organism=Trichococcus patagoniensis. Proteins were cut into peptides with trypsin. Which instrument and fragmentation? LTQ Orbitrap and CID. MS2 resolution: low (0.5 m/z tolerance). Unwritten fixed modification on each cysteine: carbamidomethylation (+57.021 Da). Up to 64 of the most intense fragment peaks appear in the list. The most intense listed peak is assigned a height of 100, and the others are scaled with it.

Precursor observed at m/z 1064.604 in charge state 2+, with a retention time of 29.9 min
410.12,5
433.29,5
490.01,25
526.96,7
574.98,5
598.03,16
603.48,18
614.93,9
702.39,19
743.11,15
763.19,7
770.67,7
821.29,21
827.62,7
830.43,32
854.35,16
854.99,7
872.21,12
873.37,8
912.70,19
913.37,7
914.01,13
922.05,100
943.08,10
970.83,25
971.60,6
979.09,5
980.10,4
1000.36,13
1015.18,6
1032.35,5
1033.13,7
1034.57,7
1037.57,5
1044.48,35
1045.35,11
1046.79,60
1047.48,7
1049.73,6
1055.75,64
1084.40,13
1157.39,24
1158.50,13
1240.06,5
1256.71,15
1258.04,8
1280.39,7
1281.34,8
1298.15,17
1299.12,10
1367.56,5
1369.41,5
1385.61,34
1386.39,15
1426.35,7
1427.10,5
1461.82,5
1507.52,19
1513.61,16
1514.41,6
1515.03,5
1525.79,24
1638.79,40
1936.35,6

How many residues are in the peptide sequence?
Residue count: 21.

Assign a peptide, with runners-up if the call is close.
VADNSGAKEVLTIKVLGGSNR
Chance of being right: 0.99

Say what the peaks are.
{"y4": 433.29, "y5 +G": 490.01, "y6 +L": 603.48, "y7 +V": 702.39, "y8 +K": 830.43, "y10 +TI": 1044.48, "y12 +VL": 1256.71, "y13 +E": 1385.61, "y14 +K": 1513.61, "y16(2+) +GA": 821.29, "y18(2+) +NS": 922.05, "y20(2+) +AD": 1015.18, "b7": 614.93, "b8 +K": 743.11, "b9 +E": 872.21, "b11 +VL": 1084.40, "b15": 1525.79, "b16 +L": 1638.79, "y13-H2O": 1367.56, "b6-NH3": 526.96, "b7-NH3": 598.03, "b9-H2O": 854.35, "b13-H2O": 1280.39, "b13-NH3": 1281.34, "b15-H2O": 1507.52, "y11 or a12": 1157.39, "prec-H2O(2+)": 1055.75, "b9 M+1": 873.37, "y10 M+1": 1045.35}

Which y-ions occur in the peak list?
y4, y5, y6, y7, y8, y10, y12, y13, y14, y16, y18 and y20.